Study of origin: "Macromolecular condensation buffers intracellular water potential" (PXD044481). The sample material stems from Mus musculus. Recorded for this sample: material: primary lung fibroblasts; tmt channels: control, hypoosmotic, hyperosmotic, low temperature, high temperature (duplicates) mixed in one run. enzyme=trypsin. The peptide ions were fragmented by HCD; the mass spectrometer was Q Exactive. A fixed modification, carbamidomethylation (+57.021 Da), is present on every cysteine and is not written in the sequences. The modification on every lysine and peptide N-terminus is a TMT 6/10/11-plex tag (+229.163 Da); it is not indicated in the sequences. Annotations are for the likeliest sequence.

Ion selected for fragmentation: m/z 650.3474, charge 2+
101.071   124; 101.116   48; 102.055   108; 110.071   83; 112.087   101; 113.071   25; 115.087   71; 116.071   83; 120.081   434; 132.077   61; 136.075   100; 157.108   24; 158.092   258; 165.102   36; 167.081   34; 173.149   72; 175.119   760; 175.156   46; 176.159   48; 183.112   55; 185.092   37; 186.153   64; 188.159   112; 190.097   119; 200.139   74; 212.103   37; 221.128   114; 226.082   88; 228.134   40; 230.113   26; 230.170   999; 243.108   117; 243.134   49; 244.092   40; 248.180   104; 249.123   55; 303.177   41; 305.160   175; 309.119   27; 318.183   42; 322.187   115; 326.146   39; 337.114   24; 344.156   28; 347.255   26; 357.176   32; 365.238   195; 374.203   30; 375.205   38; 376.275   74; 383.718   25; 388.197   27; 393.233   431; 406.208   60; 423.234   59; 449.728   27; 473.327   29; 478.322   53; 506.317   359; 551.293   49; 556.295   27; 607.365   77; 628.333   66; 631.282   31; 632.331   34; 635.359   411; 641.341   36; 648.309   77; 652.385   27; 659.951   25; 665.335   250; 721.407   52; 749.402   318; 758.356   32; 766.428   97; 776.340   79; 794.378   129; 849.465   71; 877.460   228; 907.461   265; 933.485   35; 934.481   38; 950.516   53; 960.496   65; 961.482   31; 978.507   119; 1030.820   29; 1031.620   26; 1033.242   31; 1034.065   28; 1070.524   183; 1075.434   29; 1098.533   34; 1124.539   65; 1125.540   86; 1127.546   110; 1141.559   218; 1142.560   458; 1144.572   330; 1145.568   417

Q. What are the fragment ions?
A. 230.170 -> cleaved tag; 175.119 -> y(1); 120.081 -> immonium F; 393.233 -> b(1); 635.359 -> b(3); 506.317 -> b(2); 749.402 -> b(4); 907.461 -> y(7); 158.092 -> y(1)-NH3; 665.335 -> y(5); 877.460 -> b(5); 365.238 -> a(1); 305.160 -> y(2)-NH3; 794.378 -> y(6); 101.071 -> immonium Q; 978.507 -> b(6); 243.108 -> internal-NQ; 322.187 -> y(2); 221.128 -> internal-TF-CO; 102.055 -> immonium E; 112.087 -> immonium R-NH3; 136.075 -> immonium Y; 226.082 -> internal-EN-H2O; 648.309 -> y(5)-NH3; 607.365 -> a(3); 849.465 -> a(5); 960.496 -> b(6)-H2O; 406.208 -> y(3)-NH3; 423.234 -> y(3); 249.123 -> internal-TF; 478.322 -> a(2); 950.516 -> a(6); 721.407 -> a(4); 243.134 -> internal-LE; 551.293 -> y(4); 244.092 -> internal-EN; 326.146 -> internal-NQT-H2O; 212.103 -> internal-QT-H2O; 641.341 -> p-H2O²⁺; 357.176 -> internal-LEN; 961.482 -> b(6)-NH3; 344.156 -> internal-NQT; 230.113 -> internal-QT; 157.108 -> y(1)-H2O

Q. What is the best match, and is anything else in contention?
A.
#1 YLENQTFR, probability 0.99

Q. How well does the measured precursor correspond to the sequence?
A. The error is -1.5 ppm relative to the theoretical m/z of 650.3484.

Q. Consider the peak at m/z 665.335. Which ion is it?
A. What appears at m/z 665.335 is y(5), namely the last 5 residues (NQTFR), charge 1+.

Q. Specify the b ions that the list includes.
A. b1, b2, b3, b4, b5 and b6.

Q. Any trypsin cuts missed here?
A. None.